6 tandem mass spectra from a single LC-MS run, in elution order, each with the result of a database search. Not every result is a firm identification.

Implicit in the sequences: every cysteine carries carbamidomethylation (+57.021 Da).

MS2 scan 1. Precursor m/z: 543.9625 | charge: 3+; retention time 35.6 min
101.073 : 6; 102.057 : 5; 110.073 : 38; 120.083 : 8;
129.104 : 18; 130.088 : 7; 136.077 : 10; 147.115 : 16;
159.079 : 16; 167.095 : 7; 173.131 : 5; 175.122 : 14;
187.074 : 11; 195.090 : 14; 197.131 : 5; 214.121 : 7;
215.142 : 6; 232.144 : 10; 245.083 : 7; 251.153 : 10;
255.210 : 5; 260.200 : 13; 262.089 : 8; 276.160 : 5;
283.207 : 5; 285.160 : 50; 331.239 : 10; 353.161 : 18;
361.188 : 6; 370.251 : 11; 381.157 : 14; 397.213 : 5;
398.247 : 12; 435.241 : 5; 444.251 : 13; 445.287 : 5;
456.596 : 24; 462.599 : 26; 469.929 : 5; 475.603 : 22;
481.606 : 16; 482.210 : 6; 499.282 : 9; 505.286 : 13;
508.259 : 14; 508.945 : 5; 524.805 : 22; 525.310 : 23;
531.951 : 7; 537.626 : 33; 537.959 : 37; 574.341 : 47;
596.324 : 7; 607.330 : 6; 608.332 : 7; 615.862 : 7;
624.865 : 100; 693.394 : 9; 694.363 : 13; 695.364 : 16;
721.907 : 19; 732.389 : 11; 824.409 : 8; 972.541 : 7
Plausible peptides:
1. DAGHTVSIVTGRPYR as its M+1 isotope (confidence 0.99)
Peak assignments:
101.073 : 6 <?>; 102.057 : 5 <?>; 110.073 : 38 <imm H>; 120.083 : 8 <?>;
129.104 : 18 <?>; 130.088 : 7 <?>; 136.077 : 10 <imm Y>; 147.115 : 16 <?>;
159.079 : 16 <a2>; 167.095 : 7 <?>; 173.131 : 5 <?>; 175.122 : 14 <y1>;
187.074 : 11 <b2>; 195.090 : 14 <?>; 197.131 : 5 <?>; 214.121 : 7 <?>;
215.142 : 6 <?>; 232.144 : 10 <?>; 245.083 : 7 <?>; 251.153 : 10 <?>;
255.210 : 5 <?>; 260.200 : 13 <?>; 262.089 : 8 <?>; 276.160 : 5 <?>;
283.207 : 5 <?>; 285.160 : 50 <?>; 331.239 : 10 <?>; 353.161 : 18 <a4>;
361.188 : 6 <?>; 370.251 : 11 <?>; 381.157 : 14 <b4>; 397.213 : 5 <?>;
398.247 : 12 <?>; 435.241 : 5 <y3>; 444.251 : 13 <?>; 445.287 : 5 <?>;
456.596 : 24 <?>; 462.599 : 26 <y12³⁺>; 469.929 : 5 <?>; 475.603 : 22 <?>;
481.606 : 16 <y13³⁺>; 482.210 : 6 <b5>; 499.282 : 9 <?>; 505.286 : 13 <y14³⁺>;
508.259 : 14 <?>; 508.945 : 5 <?>; 524.805 : 22 <y9²⁺>; 525.310 : 23 <y9²⁺ isotope>;
531.951 : 7 <?>; 537.626 : 33 <p-H2O³⁺>; 537.959 : 37 <p-NH3³⁺>; 574.341 : 47 <y10²⁺>;
596.324 : 7 <?>; 607.330 : 6 <?>; 608.332 : 7 <?>; 615.862 : 7 <y11-H2O²⁺>;
624.865 : 100 <y11²⁺>; 693.394 : 9 <y12²⁺>; 694.363 : 13 <?>; 695.364 : 16 <?>;
721.907 : 19 <y13²⁺>; 732.389 : 11 <y6-NH3>; 824.409 : 8 <?>; 972.541 : 7 <?>

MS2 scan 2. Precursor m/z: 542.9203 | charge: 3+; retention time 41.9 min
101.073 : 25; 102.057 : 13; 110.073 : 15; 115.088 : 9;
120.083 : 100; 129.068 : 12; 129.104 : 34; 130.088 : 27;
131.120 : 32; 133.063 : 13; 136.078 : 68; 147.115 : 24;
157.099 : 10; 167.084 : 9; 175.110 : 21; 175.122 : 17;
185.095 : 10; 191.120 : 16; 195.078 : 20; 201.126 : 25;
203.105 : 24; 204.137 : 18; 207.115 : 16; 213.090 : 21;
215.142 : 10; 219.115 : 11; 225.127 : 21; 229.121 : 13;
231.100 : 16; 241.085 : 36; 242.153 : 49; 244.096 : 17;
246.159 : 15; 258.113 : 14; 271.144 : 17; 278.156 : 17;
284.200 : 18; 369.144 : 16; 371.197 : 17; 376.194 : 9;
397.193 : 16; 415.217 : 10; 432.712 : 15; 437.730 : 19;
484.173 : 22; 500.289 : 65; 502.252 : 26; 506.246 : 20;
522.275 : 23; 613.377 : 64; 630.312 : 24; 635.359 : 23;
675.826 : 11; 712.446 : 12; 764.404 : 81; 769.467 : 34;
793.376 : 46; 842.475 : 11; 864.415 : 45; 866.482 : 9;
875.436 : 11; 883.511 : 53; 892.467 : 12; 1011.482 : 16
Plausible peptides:
1. EEQDLFAYQSHMK as its M+1 isotope (confidence 0.99)
Peak assignments:
101.073 : 25 <imm Q>; 102.057 : 13 <a1>; 110.073 : 15 <imm H>; 115.088 : 9 <?>;
120.083 : 100 <imm F>; 129.068 : 12 <?>; 129.104 : 34 <y1-H2O>; 130.088 : 27 <y1-NH3>;
131.120 : 32 <?>; 133.063 : 13 <?>; 136.078 : 68 <imm Y>; 147.115 : 24 <y1>;
157.099 : 10 <?>; 167.084 : 9 <?>; 175.110 : 21 <?>; 175.122 : 17 <?>;
185.095 : 10 <?>; 191.120 : 16 <?>; 195.078 : 20 <?>; 201.126 : 25 <?>;
203.105 : 24 <?>; 204.137 : 18 <?>; 207.115 : 16 <?>; 213.090 : 21 <?>;
215.142 : 10 <?>; 219.115 : 11 <?>; 225.127 : 21 <?>; 229.121 : 13 <?>;
231.100 : 16 <a2>; 241.085 : 36 <b2-H2O>; 242.153 : 49 <?>; 244.096 : 17 <?>;
246.159 : 15 <?>; 258.113 : 14 <?>; 271.144 : 17 <?>; 278.156 : 17 <y2>;
284.200 : 18 <?>; 369.144 : 16 <b3-H2O>; 371.197 : 17 <?>; 376.194 : 9 <DLF internal>;
397.193 : 16 <y6²⁺>; 415.217 : 10 <y3>; 432.712 : 15 <y7²⁺>; 437.730 : 19 <?>;
484.173 : 22 <b4-H2O>; 500.289 : 65 <?>; 502.252 : 26 <y4>; 506.246 : 20 <y8²⁺>;
522.275 : 23 <?>; 613.377 : 64 <?>; 630.312 : 24 <y5>; 635.359 : 23 <?>;
675.826 : 11 <y11-NH3²⁺>; 712.446 : 12 <?>; 764.404 : 81 <?>; 769.467 : 34 <?>;
793.376 : 46 <y6>; 842.475 : 11 <?>; 864.415 : 45 <y7>; 866.482 : 9 <?>;
875.436 : 11 <?>; 883.511 : 53 <?>; 892.467 : 12 <?>; 1011.482 : 16 <y8>

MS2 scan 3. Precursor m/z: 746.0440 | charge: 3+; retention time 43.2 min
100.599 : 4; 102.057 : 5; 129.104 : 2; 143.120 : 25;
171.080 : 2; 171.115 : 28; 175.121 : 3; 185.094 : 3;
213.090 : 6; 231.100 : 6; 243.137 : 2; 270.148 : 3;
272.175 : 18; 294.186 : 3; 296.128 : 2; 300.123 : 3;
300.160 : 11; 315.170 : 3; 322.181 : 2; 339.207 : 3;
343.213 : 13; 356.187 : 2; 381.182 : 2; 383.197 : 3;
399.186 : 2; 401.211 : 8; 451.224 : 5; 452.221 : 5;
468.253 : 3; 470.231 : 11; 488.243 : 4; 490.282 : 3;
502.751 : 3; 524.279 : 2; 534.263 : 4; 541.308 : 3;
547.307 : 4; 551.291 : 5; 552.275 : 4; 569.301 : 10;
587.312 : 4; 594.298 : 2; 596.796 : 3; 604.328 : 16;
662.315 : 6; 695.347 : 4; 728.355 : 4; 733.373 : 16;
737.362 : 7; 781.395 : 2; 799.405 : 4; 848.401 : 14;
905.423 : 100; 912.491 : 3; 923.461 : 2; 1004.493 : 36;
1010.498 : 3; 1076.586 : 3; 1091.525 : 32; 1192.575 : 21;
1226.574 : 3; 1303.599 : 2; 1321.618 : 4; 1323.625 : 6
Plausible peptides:
1. EALKDQNLPSESDITFNGEK as its M+1 isotope (confidence 0.90)
Peak assignments:
100.599 : 4 <?>; 102.057 : 5 <a1>; 129.104 : 2 <y1-H2O>; 143.120 : 25 <?>;
171.080 : 2 <?>; 171.115 : 28 <?>; 175.121 : 3 <?>; 185.094 : 3 <?>;
213.090 : 6 <?>; 231.100 : 6 <?>; 243.137 : 2 <?>; 270.148 : 3 <b5-H2O²⁺>;
272.175 : 18 <?>; 294.186 : 3 <?>; 296.128 : 2 <?>; 300.123 : 3 <?>;
300.160 : 11 <?>; 315.170 : 3 <y3-H2O>; 322.181 : 2 <?>; 339.207 : 3 <?>;
343.213 : 13 <?>; 356.187 : 2 <?>; 381.182 : 2 <?>; 383.197 : 3 <?>;
399.186 : 2 <?>; 401.211 : 8 <?>; 451.224 : 5 <?>; 452.221 : 5 <?>;
468.253 : 3 <?>; 470.231 : 11 <?>; 488.243 : 4 <?>; 490.282 : 3 <?>;
502.751 : 3 <?>; 524.279 : 2 <?>; 534.263 : 4 <?>; 541.308 : 3 <?>;
547.307 : 4 <?>; 551.291 : 5 <?>; 552.275 : 4 <?>; 569.301 : 10 <?>;
587.312 : 4 <?>; 594.298 : 2 <y5>; 596.796 : 3 <?>; 604.328 : 16 <?>;
662.315 : 6 <y12²⁺>; 695.347 : 4 <y6>; 728.355 : 4 <?>; 733.373 : 16 <?>;
737.362 : 7 <?>; 781.395 : 2 <b7-H2O>; 799.405 : 4 <b7>; 848.401 : 14 <?>;
905.423 : 100 <?>; 912.491 : 3 <b8>; 923.461 : 2 <y8>; 1004.493 : 36 <?>;
1010.498 : 3 <y9>; 1076.586 : 3 <?>; 1091.525 : 32 <?>; 1192.575 : 21 <?>;
1226.574 : 3 <y11>; 1303.599 : 2 <?>; 1321.618 : 4 <?>; 1323.625 : 6 <y12>

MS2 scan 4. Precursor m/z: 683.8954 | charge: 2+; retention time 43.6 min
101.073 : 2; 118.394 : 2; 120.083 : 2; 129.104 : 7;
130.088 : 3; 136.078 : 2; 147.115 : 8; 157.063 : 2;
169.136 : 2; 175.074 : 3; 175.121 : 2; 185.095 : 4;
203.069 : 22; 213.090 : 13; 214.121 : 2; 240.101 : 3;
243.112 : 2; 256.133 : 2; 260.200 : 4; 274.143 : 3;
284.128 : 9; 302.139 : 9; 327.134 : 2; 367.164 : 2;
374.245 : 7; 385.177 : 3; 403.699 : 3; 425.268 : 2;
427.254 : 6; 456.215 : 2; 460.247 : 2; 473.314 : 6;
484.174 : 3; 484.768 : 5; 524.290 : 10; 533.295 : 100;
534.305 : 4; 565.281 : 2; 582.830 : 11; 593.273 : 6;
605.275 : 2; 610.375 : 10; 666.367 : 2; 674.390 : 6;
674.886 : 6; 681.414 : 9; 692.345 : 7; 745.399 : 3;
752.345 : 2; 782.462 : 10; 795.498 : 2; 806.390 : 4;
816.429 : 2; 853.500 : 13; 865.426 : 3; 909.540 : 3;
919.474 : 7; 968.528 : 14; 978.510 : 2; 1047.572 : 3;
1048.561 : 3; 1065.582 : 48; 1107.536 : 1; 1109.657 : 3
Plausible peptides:
1. QQSINSGLLHLR as its M+1 isotope (confidence 0.60)
2. something else (confidence 0.40)
Peak assignments:
101.073 : 2 <a1>; 118.394 : 2 <?>; 120.083 : 2 <?>; 129.104 : 7 <?>;
130.088 : 3 <?>; 136.078 : 2 <?>; 147.115 : 8 <?>; 157.063 : 2 <?>;
169.136 : 2 <?>; 175.074 : 3 <?>; 175.121 : 2 <y1>; 185.095 : 4 <?>;
203.069 : 22 <?>; 213.090 : 13 <?>; 214.121 : 2 <?>; 240.101 : 3 <b2-NH3>;
243.112 : 2 <?>; 256.133 : 2 <?>; 260.200 : 4 <?>; 274.143 : 3 <?>;
284.128 : 9 <?>; 302.139 : 9 <?>; 327.134 : 2 <b3-NH3>; 367.164 : 2 <?>;
374.245 : 7 <?>; 385.177 : 3 <?>; 403.699 : 3 <?>; 425.268 : 2 <y3>;
427.254 : 6 <?>; 456.215 : 2 <?>; 460.247 : 2 <?>; 473.314 : 6 <?>;
484.174 : 3 <?>; 484.768 : 5 <?>; 524.290 : 10 <?>; 533.295 : 100 <?>;
534.305 : 4 <?>; 565.281 : 2 <?>; 582.830 : 11 <?>; 593.273 : 6 <?>;
605.275 : 2 <?>; 610.375 : 10 <?>; 666.367 : 2 <?>; 674.390 : 6 <p-H2O²⁺>;
674.886 : 6 <p-NH3²⁺>; 681.414 : 9 <?>; 692.345 : 7 <?>; 745.399 : 3 <?>;
752.345 : 2 <?>; 782.462 : 10 <?>; 795.498 : 2 <y7>; 806.390 : 4 <?>;
816.429 : 2 <?>; 853.500 : 13 <?>; 865.426 : 3 <?>; 909.540 : 3 <y8>;
919.474 : 7 <?>; 968.528 : 14 <?>; 978.510 : 2 <?>; 1047.572 : 3 <?>;
1048.561 : 3 <?>; 1065.582 : 48 <?>; 1107.536 : 1 <?>; 1109.657 : 3 <y10>

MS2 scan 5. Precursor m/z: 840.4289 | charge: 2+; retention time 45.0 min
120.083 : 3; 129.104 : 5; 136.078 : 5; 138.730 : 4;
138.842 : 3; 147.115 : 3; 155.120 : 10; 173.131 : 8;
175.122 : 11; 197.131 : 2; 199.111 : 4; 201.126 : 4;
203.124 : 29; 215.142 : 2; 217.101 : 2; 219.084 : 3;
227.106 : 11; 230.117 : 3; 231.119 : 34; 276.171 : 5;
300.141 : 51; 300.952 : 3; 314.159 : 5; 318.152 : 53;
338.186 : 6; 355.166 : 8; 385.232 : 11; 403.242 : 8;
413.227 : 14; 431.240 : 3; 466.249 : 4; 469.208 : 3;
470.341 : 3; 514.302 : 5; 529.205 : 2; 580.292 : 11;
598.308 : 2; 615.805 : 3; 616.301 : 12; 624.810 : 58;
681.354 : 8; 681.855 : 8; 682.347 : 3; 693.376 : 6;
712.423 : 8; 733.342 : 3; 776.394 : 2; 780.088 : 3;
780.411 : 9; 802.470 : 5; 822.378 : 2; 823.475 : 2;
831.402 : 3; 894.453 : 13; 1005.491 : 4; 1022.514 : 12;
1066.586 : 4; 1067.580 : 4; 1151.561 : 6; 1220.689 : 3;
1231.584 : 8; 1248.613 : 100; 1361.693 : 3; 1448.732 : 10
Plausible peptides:
1. VMSLPEQNSLNQYR as its M+1 isotope (confidence 0.99)
Peak assignments:
120.083 : 3 <?>; 129.104 : 5 <?>; 136.078 : 5 <imm Y>; 138.730 : 4 <?>;
138.842 : 3 <?>; 147.115 : 3 <?>; 155.120 : 10 <?>; 173.131 : 8 <SL-CO internal>;
175.122 : 11 <y1>; 197.131 : 2 <?>; 199.111 : 4 <PE-CO internal>; 201.126 : 4 <SL internal>;
203.124 : 29 <a2>; 215.142 : 2 <?>; 217.101 : 2 <?>; 219.084 : 3 <MS internal>;
227.106 : 11 <PE internal>; 230.117 : 3 <?>; 231.119 : 34 <b2>; 276.171 : 5 <?>;
300.141 : 51 <b3-H2O>; 300.952 : 3 <?>; 314.159 : 5 <?>; 318.152 : 53 <b3>;
338.186 : 6 <y2>; 355.166 : 8 <PEQ internal>; 385.232 : 11 <?>; 403.242 : 8 <a4>;
413.227 : 14 <b4-H2O>; 431.240 : 3 <b4>; 466.249 : 4 <y3>; 469.208 : 3 <PEQN internal>;
470.341 : 3 <?>; 514.302 : 5 <?>; 529.205 : 2 <?>; 580.292 : 11 <y4>;
598.308 : 2 <?>; 615.805 : 3 <y10-H2O²⁺>; 616.301 : 12 <y10-NH3²⁺>; 624.810 : 58 <y10²⁺>;
681.354 : 8 <y11²⁺>; 681.855 : 8 <y11²⁺ isotope>; 682.347 : 3 <?>; 693.376 : 6 <y5>;
712.423 : 8 <?>; 733.342 : 3 <?>; 776.394 : 2 <?>; 780.088 : 3 <?>;
780.411 : 9 <y6>; 802.470 : 5 <?>; 822.378 : 2 <?>; 823.475 : 2 <?>;
831.402 : 3 <?>; 894.453 : 13 <y7>; 1005.491 : 4 <y8-NH3>; 1022.514 : 12 <y8>;
1066.586 : 4 <?>; 1067.580 : 4 <?>; 1151.561 : 6 <y9>; 1220.689 : 3 <?>;
1231.584 : 8 <y10-NH3>; 1248.613 : 100 <y10>; 1361.693 : 3 <y11>; 1448.732 : 10 <y12>

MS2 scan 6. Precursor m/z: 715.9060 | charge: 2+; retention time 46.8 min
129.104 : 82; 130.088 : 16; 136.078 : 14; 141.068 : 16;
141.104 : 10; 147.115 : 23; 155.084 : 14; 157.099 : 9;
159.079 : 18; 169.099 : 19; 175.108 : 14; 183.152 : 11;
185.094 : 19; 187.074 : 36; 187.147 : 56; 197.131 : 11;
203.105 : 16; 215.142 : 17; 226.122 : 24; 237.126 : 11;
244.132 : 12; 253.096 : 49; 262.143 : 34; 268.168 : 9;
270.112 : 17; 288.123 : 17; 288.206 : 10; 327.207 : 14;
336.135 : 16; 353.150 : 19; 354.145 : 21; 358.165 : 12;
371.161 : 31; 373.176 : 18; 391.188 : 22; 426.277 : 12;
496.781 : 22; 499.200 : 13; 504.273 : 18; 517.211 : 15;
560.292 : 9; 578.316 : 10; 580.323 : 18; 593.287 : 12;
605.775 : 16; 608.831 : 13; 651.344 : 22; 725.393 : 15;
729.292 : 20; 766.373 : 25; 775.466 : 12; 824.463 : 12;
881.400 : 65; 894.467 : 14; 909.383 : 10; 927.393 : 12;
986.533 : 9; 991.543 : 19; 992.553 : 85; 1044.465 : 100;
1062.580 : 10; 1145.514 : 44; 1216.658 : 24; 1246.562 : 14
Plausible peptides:
1. TIGPASESVETLVK (confidence 0.85)
2. something else (confidence 0.15)
Peak assignments:
129.104 : 82 <y1-H2O>; 130.088 : 16 <y1-NH3>; 136.078 : 14 <?>; 141.068 : 16 <?>;
141.104 : 10 <?>; 147.115 : 23 <y1>; 155.084 : 14 <?>; 157.099 : 9 <?>;
159.079 : 18 <?>; 169.099 : 19 <?>; 175.108 : 14 <?>; 183.152 : 11 <?>;
185.094 : 19 <?>; 187.074 : 36 <?>; 187.147 : 56 <a2>; 197.131 : 11 <b2-H2O>;
203.105 : 16 <?>; 215.142 : 17 <b2>; 226.122 : 24 <?>; 237.126 : 11 <?>;
244.132 : 12 <?>; 253.096 : 49 <?>; 262.143 : 34 <?>; 268.168 : 9 <?>;
270.112 : 17 <?>; 288.123 : 17 <?>; 288.206 : 10 <?>; 327.207 : 14 <?>;
336.135 : 16 <?>; 353.150 : 19 <?>; 354.145 : 21 <?>; 358.165 : 12 <?>;
371.161 : 31 <?>; 373.176 : 18 <?>; 391.188 : 22 <?>; 426.277 : 12 <?>;
496.781 : 22 <?>; 499.200 : 13 <?>; 504.273 : 18 <?>; 517.211 : 15 <?>;
560.292 : 9 <?>; 578.316 : 10 <?>; 580.323 : 18 <y11²⁺>; 593.287 : 12 <?>;
605.775 : 16 <?>; 608.831 : 13 <y12²⁺>; 651.344 : 22 <?>; 725.393 : 15 <?>;
729.292 : 20 <?>; 766.373 : 25 <?>; 775.466 : 12 <y7>; 824.463 : 12 <?>;
881.400 : 65 <?>; 894.467 : 14 <?>; 909.383 : 10 <?>; 927.393 : 12 <?>;
986.533 : 9 <?>; 991.543 : 19 <y9>; 992.553 : 85 <?>; 1044.465 : 100 <?>;
1062.580 : 10 <y10>; 1145.514 : 44 <?>; 1216.658 : 24 <y12>; 1246.562 : 14 <?>

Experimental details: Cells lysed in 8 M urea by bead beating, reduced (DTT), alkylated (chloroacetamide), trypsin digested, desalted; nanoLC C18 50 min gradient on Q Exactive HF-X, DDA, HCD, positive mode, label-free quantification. The proteins were cleaved with trypsin. Mass spectrometer Q Exactive HF-X, fragmentation HCD.